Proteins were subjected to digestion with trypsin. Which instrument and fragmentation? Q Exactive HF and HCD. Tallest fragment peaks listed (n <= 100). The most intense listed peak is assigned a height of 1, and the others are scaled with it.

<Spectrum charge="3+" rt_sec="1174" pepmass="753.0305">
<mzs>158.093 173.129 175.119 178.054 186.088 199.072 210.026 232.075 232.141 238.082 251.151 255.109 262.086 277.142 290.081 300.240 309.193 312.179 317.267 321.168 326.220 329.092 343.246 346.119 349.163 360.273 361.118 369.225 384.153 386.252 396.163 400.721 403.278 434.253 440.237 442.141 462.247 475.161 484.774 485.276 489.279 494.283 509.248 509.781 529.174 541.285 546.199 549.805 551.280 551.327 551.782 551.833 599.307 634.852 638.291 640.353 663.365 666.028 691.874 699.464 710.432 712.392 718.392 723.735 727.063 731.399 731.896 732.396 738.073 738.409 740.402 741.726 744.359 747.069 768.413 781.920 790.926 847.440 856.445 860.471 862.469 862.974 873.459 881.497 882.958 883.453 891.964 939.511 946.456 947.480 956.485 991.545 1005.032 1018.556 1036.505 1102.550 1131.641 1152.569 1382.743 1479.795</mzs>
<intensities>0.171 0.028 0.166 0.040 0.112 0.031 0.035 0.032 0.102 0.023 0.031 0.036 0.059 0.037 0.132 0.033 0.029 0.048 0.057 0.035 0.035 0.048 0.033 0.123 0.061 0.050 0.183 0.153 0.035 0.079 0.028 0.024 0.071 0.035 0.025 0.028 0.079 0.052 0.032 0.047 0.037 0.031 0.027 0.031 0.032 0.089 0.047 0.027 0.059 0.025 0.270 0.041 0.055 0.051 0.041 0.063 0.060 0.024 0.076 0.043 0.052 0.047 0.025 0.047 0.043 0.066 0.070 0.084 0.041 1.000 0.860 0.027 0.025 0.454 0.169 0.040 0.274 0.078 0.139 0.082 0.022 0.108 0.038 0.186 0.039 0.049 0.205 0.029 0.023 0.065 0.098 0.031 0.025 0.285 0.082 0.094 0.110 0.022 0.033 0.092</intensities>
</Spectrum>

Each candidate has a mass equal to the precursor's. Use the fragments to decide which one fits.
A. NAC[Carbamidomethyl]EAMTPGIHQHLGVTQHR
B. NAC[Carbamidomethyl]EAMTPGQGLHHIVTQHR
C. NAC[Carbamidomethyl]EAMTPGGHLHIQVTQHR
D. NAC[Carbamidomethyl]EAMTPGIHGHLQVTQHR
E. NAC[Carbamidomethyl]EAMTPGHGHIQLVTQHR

The answer is C. Matching b and y ions: 19 for A, 19 for B, 25 for C, 23 for D and 21 for E.

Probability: 99%
Annotation: a2 = 158.093 | y1 = 175.119 | b2 = 186.088 | internal AC[Carbamidomethyl] = 232.075 | internal HL = 251.151 | internal C[Carbamidomethyl]E-CO = 262.086 | internal C[Carbamidomethyl]E = 290.081 | y2 = 312.179 | b3-NH3 = 329.092 | b3 = 346.119 | internal PGGH = 349.163 | internal AC[Carbamidomethyl]E = 361.118 | y3 = 440.237 | internal PGGHL = 462.247 | b4 = 475.161 | y8++ = 509.781 | b5-NH3 = 529.174 | y4 = 541.285 | b5 = 546.199 | internal PGGHLH = 599.307 | y10++ = 634.852 | y5 = 640.353 | y11++ = 663.365 | y12++ = 691.874 | y13-H2O++ = 731.399 | y13-H2O++ isotope = 731.896 | y13-H2O++ 2nd isotope = 732.396 | y13++ = 740.402 | y6 = 768.413 | y14-H2O++ = 781.920 | y14++ = 790.926 | y15-H2O++ = 847.440 | y15++ = 856.445 | y7 = 881.497 | y16-H2O++ = 882.958 | y16-NH3++ = 883.453 | y16++ = 891.964 | y17-H2O++ = 947.480 | y17++ = 956.485 | y8 = 1018.556 | y18++ = 1036.505 | y9 = 1131.641 | y12 = 1382.743 | y13 = 1479.795